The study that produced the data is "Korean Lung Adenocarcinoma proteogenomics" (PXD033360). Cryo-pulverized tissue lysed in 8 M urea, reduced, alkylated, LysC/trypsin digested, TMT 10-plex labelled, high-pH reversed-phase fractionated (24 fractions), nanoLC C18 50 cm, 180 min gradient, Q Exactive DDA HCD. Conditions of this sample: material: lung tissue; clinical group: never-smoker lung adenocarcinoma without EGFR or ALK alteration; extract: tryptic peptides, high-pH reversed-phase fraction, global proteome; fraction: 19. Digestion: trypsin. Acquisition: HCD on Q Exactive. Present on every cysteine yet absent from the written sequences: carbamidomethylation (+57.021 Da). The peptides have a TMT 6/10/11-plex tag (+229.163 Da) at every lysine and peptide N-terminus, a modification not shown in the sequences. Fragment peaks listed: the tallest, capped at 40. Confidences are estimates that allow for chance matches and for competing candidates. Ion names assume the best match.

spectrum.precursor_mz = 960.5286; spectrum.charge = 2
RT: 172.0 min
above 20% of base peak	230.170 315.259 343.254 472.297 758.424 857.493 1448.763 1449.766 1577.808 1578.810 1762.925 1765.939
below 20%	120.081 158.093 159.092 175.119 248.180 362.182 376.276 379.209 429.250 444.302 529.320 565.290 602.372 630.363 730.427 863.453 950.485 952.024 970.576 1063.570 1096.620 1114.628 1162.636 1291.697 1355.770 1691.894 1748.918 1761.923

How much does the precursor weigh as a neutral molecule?
1919.043 Da. Working: subtract the proton mass 1.00728 from the m/z, then multiply by 2.

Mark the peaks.
- 175.12: y(1) +R
- 379.21: y(3) +FG
- 565.29: y(4) +W
- 863.45: y(7) +GIQ
- 950.49: y(8) +S
- 1063.57: y(9) +L
- 1162.64: y(10) +V
- 1448.76: y(13) +GTQ
- 1577.81: y(14) +E
- 343.25: b(1) +I
- 472.30: b(2) +E
- 529.32: b(3) +G
- 630.36: b(4) +T
- 758.42: b(5) +Q
- 857.49: b(6) +V
- 970.58: b(7) +L
- 1114.63: b(9) +SG
- 1355.77: b(11) +IQ
- 158.09: y(1)-NH3
- 362.18: y(3)-NH3
- 1096.62: b(9)-H2O
- 315.26: a(1)
- 444.30: a(2)
- 602.37: a(4)
- 730.43: a(5)
- 952.02: precursor-NH3^2+
- 120.08: imm F
- 159.09: imm W
- 230.17: tag ion
- 1449.77: y(13) isotope
- 1578.81: y(14) isotope

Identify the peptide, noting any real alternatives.
IEGTQVLSGIQWFGR
Confidence in the match: 99%

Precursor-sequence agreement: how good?
The m/z calculates to 960.5307, so the error is -2.2 ppm.

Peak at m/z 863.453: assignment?
The signal at m/z 863.453 is annotated y(7): the last 7 residues (GIQWFGR), charge 1+.